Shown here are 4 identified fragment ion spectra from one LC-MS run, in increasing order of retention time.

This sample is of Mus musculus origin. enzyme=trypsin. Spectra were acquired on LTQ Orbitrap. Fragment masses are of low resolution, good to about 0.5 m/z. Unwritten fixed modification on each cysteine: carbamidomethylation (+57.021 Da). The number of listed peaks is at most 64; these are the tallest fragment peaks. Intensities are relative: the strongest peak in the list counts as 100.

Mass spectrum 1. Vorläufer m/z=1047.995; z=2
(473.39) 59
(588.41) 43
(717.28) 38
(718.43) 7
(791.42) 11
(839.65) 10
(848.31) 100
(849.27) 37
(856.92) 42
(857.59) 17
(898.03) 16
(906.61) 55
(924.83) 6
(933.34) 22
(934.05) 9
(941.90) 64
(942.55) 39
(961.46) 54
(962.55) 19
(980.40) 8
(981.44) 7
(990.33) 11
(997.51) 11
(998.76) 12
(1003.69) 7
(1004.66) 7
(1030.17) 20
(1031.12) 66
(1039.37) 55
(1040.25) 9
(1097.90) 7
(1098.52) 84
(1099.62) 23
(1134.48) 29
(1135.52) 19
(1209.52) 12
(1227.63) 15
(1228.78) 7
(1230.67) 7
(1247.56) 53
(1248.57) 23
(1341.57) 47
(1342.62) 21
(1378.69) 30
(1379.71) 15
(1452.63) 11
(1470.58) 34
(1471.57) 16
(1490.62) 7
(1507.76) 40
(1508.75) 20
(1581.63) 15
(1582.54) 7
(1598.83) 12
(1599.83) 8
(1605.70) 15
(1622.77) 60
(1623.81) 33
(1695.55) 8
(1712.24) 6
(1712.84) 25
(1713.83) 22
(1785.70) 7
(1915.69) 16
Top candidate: VLAVNQENEHLMEDYER[Label:13C(6)]
Confidence: very high
Next best: none in contention
Formula: C82[13C]6H137N25O32S
Taxon: Mus musculus
Observed mass: 2093.975 Da
Peak identities: 473.39 -> y3; 588.41 -> y4; 717.28 -> y5; 718.43 -> y5 isotope; 848.31 -> y6; 849.27 -> y6 isotope; 856.92 -> y13^2; 906.61 -> y14^2; 941.90 -> y15^2; 961.46 -> y7; 962.55 -> y7 isotope; 980.40 -> b9-NH3; 981.44 -> b9-NH3 isotope; 997.51 -> b9; 998.76 -> y16^2; 1039.37 -> precursor-H2O^2; 1098.52 -> y8; 1099.62 -> y8 isotope; 1134.48 -> b10; 1135.52 -> b10 isotope; 1209.52 -> y9-H2O; 1227.63 -> y9; 1228.78 -> y9 isotope; 1230.67 -> b11-NH3; 1247.56 -> b11; 1248.57 -> b11 isotope; 1341.57 -> y10; 1342.62 -> y10 isotope; 1378.69 -> b12; 1379.71 -> b12 isotope; 1452.63 -> y11-H2O; 1470.58 -> y11; 1471.57 -> y11 isotope; 1490.62 -> b13-NH3; 1507.76 -> b13; 1508.75 -> b13 isotope; 1581.63 -> y12-NH3; 1582.54 -> y12-NH3 isotope; 1598.83 -> y12; 1599.83 -> y12 isotope; 1605.70 -> b14-NH3; 1622.77 -> b14; 1623.81 -> b14 isotope; 1712.84 -> y13; 1713.83 -> y13 isotope; 1785.70 -> b15

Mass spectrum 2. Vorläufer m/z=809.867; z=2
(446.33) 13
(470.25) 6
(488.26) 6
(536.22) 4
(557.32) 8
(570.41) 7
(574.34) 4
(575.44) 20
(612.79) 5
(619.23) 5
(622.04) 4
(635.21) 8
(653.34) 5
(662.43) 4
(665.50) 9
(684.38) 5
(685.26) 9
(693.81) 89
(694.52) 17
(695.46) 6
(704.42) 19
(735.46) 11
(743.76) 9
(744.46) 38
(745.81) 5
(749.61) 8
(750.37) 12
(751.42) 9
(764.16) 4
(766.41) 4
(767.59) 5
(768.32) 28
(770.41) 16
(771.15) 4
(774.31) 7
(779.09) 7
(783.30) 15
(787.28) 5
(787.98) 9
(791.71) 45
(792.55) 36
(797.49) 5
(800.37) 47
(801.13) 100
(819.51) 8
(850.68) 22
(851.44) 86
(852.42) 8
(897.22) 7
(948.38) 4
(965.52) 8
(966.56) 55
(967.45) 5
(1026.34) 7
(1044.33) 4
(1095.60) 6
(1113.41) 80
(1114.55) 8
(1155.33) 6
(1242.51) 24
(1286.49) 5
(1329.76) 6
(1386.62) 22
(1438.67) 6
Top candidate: MTGSEFDFEEMK[Label:13C(6)]R[Label:13C(6)]
Confidence: very high
Next best: none in contention
Formula: C56[13C]12H103N17O24S2
Taxon: Mus musculus
Observed mass: 1617.719 Da
Peak identities: 446.33 -> y3; 488.26 -> b5-H2O; 575.44 -> y4; 635.21 -> b6-H2O; 653.34 -> b6; 665.50 -> y10^2; 693.81 -> y11^2; 704.42 -> y5; 735.46 -> y12-H2O^2; 744.46 -> y12^2; 750.37 -> b7-H2O; 768.32 -> b7; 801.13 -> precursor-H2O^2; 851.44 -> y6; 852.42 -> y6 isotope; 966.56 -> y7; 967.45 -> y7 isotope; 1026.34 -> b9-H2O; 1044.33 -> b9; 1095.60 -> y8-H2O; 1113.41 -> y8; 1114.55 -> y8 isotope; 1242.51 -> y9; 1286.49 -> b11-H2O; 1329.76 -> y10; 1386.62 -> y11; 1438.67 -> b12

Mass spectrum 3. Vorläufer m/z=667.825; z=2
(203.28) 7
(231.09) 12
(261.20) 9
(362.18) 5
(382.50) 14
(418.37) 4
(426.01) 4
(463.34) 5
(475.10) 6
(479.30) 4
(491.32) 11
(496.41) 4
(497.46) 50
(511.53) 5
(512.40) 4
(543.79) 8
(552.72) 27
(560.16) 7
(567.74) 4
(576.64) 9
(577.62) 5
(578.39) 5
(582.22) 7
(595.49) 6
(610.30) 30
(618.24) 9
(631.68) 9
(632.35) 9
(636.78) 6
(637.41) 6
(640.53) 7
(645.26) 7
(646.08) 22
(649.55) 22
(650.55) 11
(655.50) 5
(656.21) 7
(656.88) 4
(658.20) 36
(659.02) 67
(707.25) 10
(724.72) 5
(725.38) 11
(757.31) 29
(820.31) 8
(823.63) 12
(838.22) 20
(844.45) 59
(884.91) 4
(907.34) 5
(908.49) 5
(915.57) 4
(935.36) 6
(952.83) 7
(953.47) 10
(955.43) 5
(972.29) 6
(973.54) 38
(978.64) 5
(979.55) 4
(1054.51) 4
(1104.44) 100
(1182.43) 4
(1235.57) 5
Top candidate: VMMESFIDTQK[Label:13C(6)]
Confidence: very high
Next best: none in contention
Formula: C51[13C]6H93N13O19S2
Taxon: Mus musculus
Observed mass: 1333.635 Da
Peak identities: 203.28 -> a2; 231.09 -> b2; 362.18 -> b3; 382.50 -> y3; 463.34 -> a4; 479.30 -> y4-H2O; 491.32 -> b4; 497.46 -> y4; 552.72 -> y9^2; 560.16 -> b5-H2O; 578.39 -> b5; 610.30 -> y5; 618.24 -> y10^2; 659.02 -> precursor-H2O^2; 707.25 -> b6-H2O; 725.38 -> b6; 757.31 -> y6; 820.31 -> b7-H2O; 838.22 -> b7; 844.45 -> y7; 935.36 -> b8-H2O; 953.47 -> b8; 955.43 -> y8-H2O; 973.54 -> y8; 1054.51 -> b9; 1104.44 -> y9; 1182.43 -> b10; 1235.57 -> y10

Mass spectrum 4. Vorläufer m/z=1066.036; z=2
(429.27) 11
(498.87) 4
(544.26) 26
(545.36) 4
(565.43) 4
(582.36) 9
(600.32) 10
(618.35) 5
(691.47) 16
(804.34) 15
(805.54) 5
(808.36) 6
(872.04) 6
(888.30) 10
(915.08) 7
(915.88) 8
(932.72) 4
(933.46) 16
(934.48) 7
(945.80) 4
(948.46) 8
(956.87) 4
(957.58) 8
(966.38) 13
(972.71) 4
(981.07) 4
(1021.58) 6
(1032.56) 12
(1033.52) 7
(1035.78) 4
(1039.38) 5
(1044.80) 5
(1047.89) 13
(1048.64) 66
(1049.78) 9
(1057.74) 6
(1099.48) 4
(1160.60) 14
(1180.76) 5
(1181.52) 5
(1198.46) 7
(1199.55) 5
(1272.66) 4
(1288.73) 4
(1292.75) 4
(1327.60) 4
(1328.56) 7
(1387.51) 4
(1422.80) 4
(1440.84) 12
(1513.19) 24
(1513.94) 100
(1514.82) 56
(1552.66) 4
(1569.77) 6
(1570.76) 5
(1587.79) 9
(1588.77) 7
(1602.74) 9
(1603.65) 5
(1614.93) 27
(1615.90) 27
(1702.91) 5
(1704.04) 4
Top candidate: LSTSQTPQQQVELFDFEK[Label:13C(6)]
Confidence: very high
Next best: none in contention
Formula: C88[13C]6H145N23O33
Taxon: Mus musculus
Observed mass: 2130.057 Da
Peak identities: 429.27 -> y3; 544.26 -> y4; 545.36 -> y4 isotope; 600.32 -> b6-H2O; 618.35 -> b6; 691.47 -> y5; 804.34 -> y6; 805.54 -> y6 isotope; 872.04 -> y14^2; 915.88 -> y15^2; 933.46 -> y7; 934.48 -> y7 isotope; 966.38 -> y16^2; 1032.56 -> y8; 1033.52 -> y8 isotope; 1099.48 -> b10; 1160.60 -> y9; 1180.76 -> b11-H2O; 1181.52 -> b11-NH3; 1288.73 -> y10; 1327.60 -> b12; 1422.80 -> b13-H2O; 1440.84 -> b13; 1513.94 -> y12; 1514.82 -> y12 isotope; 1569.77 -> b14-H2O; 1587.79 -> b14; 1588.77 -> b14 isotope; 1614.93 -> y13; 1615.90 -> y13 isotope; 1702.91 -> b15; 1704.04 -> b15 isotope